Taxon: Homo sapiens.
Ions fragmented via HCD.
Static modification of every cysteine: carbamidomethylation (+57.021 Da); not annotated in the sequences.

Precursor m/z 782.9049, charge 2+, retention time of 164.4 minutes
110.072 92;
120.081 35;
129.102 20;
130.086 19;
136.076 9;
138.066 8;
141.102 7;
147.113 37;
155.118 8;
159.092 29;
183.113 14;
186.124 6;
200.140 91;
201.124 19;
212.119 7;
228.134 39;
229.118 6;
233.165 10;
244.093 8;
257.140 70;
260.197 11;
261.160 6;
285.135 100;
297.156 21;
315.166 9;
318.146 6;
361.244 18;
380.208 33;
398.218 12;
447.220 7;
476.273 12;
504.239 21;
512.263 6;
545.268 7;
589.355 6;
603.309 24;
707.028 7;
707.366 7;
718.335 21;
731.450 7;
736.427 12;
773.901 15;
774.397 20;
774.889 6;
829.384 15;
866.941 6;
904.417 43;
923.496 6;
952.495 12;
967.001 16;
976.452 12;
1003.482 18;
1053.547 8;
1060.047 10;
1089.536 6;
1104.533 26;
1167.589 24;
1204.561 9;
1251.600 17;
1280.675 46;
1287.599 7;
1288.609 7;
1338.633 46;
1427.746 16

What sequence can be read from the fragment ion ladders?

For precursor m/z 782.9049 and charge 2+: neutral mass 1563.795 Da.

y fragments, read from the C-terminus, starting with one water and one proton (19.018):
y1 147.113: +128.095 = K
y2 260.197: +113.084 = L/I
y3 361.244: +101.047 = T
y4 476.273: +115.029 = D
y5 589.355: +113.082 = L/I
y6 736.427: +147.072 = F
y8 952.495: +216.068 = a gap that fits D + T, or E + S (order open)
y9 1053.547: +101.052 = T
y10 1167.589: +114.042 = N
y11 1280.675: +113.086 = L/I
y12 1427.746: +147.071 = F
Delta (MH+ - last y): 137.06 = H

b ladder (N-terminus first), start = proton (1.007):
b2 285.135: +284.128 = a gap that fits F + H (order open)
b3 398.218: +113.083 = L/I
b4 512.263: +114.045 = N
b ion 829.384: +317.121 = a gap that fits M + W (order open)
b ion 976.452: +147.068 = F
b ion 1089.536: +113.084 = L/I
b ion 1204.561: +115.025 = D
From the last b ion to the whole peptide (MH+, less water): 342.23 = an open gap

Result: HFLNT[216.068 Da]FLDTLK, incomplete where a mass is shown. L = Leu or Ile.

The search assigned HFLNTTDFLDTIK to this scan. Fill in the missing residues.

Gap 216.068 -> TD (216.075)
Peptide mass: 1563.793 Da (calculated).

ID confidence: firm, 99%
Peak labels: immonium H at 110.07, immonium F at 120.08, y1-18 at 129.10, y1-17 at 130.09, y1 at 147.11, int(LN-28) at 200.14, int(LD-28) at 201.12, int(LN) at 228.13, int(LD) at 229.12, int(FL-28) at 233.17, a2 at 257.14, y2 at 260.20, int(FL) at 261.16, b2 at 285.14, y3 at 361.24, b3-18 at 380.21, b3 at 398.22, y4 at 476.27, b4 at 512.26, b9^2 at 545.27, y5 at 589.36, y6 at 736.43, parent-18^2 at 773.90, parent-17^2 at 774.40, b7 at 829.38, y8 at 952.50, b8 at 976.45, y9 at 1053.55, b9 at 1089.54, y10 at 1167.59, b10 at 1204.56, y11 at 1280.68, b11-18 at 1287.60, b11-18+i at 1288.61, y12 at 1427.75